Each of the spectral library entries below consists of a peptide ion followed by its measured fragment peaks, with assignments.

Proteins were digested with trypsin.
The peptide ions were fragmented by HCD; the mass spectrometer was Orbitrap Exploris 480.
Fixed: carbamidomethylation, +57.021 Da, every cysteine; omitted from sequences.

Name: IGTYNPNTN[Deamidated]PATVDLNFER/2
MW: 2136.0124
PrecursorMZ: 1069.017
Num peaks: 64
110.071 34
129.068 47
129.102 57
136.075 168 immonium Y
147.112 28
171.112 46 b2
175.118 94 y1
183.112 80 int TV-18
201.123 29 int TV
212.102 115 int NP
223.108 40
228.134 53 int LN
237.123 42 int TY-28
249.157 34
254.148 44 b3-18
265.117 41 int TY
272.159 105 b3
278.113 110 int YN
304.127 57
313.150 48 int PNT
323.171 28
324.153 41
348.156 35
351.161 30
369.173 29
375.132 49
389.216 42
407.227 38
410.164 49
411.150 31
428.174 166 int PNTN[Deamidated]
436.178 81 int GTYN
486.233 102
487.230 35
488.216 32
504.243 66 int LNFE
514.226 61
531.249 56 b5-18
532.239 81 b5-17
541.331 166
549.264 64 b5
565.271 49 y4
678.356 167 y5
786.366 48 y14-17^2
793.378 131 y6
794.880 79 y14^2
892.449 69 y7
993.492 107 y8
1051.530 33
1052.487 33
1061.005 30
1064.509 42
1144.560 35 y10-17
1161.580 999 y10
1259.556 28
1276.604 155 y11
1377.662 118 y12
1396.664 29
1487.701 64
1491.684 76 y13
1570.730 38 y14-18
1571.726 61 y14-17
1588.751 462 y14
1702.783 59 y15
Match confidence: firm